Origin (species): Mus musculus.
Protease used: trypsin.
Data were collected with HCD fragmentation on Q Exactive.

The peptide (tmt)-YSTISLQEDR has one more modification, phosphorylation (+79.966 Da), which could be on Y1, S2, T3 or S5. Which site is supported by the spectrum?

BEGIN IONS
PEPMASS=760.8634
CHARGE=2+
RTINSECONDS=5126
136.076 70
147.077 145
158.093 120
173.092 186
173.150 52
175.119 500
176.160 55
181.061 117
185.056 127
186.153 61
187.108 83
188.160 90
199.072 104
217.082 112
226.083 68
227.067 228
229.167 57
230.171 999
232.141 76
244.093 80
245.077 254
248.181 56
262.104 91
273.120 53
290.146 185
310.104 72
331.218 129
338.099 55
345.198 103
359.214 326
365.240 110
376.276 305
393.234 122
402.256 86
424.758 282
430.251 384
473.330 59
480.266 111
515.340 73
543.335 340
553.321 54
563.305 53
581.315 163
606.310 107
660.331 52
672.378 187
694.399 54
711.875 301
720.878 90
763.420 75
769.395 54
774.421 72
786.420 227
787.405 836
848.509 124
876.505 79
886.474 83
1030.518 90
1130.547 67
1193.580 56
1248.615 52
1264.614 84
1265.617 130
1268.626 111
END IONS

It is S5, and not T3, that fits b_3 at 581.315 and b_4 at 694.399. Evidence: b_2 at 480.266, b_3 at 581.315 and b_4 at 694.399. Fits S5. Does not fit S2. The ion evidence from b_1 at 393.234, b_2 at 480.266 and b_3 at 581.315 matches a modified S5 and not a modification on Y1. The modification lies on S5, hence (tmt)-YSTIS(ph)LQEDR.

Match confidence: 99%
Fragment assignments:
m/z 175.119: y_1
m/z 290.146: y_2
m/z 660.331: y_5
m/z 393.234: b_1
m/z 480.266: b_2
m/z 581.315: b_3
m/z 694.399: b_4
m/z 158.093: y_1-17
m/z 273.120: y_2-17
m/z 1030.518: y_9-98
m/z 563.305: b_3-18
m/z 763.420: b_5-98
m/z 876.505: b_6-98
m/z 365.240: a_1
m/z 553.321: a_3
m/z 711.875: p-98(2+)
m/z 136.076: immonium Y
m/z 230.171: whole tag